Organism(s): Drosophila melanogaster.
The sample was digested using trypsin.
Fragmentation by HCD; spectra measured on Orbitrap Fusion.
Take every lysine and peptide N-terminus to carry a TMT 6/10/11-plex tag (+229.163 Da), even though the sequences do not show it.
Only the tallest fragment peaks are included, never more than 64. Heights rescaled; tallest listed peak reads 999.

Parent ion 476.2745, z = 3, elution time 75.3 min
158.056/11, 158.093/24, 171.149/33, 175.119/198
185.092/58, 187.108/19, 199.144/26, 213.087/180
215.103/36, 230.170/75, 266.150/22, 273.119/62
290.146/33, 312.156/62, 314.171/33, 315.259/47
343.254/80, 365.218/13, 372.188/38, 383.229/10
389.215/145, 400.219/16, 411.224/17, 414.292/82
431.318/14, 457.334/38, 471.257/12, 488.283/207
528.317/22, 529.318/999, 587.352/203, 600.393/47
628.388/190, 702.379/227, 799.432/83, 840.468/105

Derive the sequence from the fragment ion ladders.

The precursor sits at m/z 476.2745 with charge 3+, so the neutral mass is 1425.802 Da.

Reading the y ions from the C-terminus, with water plus a proton (19.018) as the start:
y1 175.119: +156.101 = R
y2 290.146: +115.027 = D
y3 389.215: +99.069 = V
y4 488.283: +99.068 = V
y5 587.352: +99.069 = V
y6 702.379: +115.027 = D
y7 799.432: +97.053 = P
Whole peptide (MH+) minus the last y ion: 627.38 = a gap, not read here

The b ladder begins at 1.007 (a proton) and is read from the N-terminus:
b1 343.254: +342.247 = L/I with the terminal +229.16
b2 414.292: +71.038 = A
b3 529.318: +115.026 = D
b4 628.388: +99.070 = V
b6 840.468: +212.080 = a gap consistent with D + P

IADVPDVVVDR matches; calculated mass 1425.803 Da. The steps do not tell L from I, so the letters chosen there are not shown by the ladders.

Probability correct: 99%
Peak identities:
158.09,y1-NH3
171.15,int VV-CO
175.12,y1
185.09,int PD-CO
187.11,int DV-CO
199.14,int VV
213.09,int PD
215.10,int DV
230.17,intact tag
273.12,y2-NH3
290.15,y2
312.16,int DVP
314.17,int DVV
315.26,a1
343.25,b1
372.19,y3-NH3
389.22,y3
400.22,y7++
411.22,int VPDV
414.29,b2
471.26,y4-NH3
488.28,y4
529.32,b3
587.35,y5
600.39,a4
628.39,b4
702.38,y6
799.43,y7
840.47,b6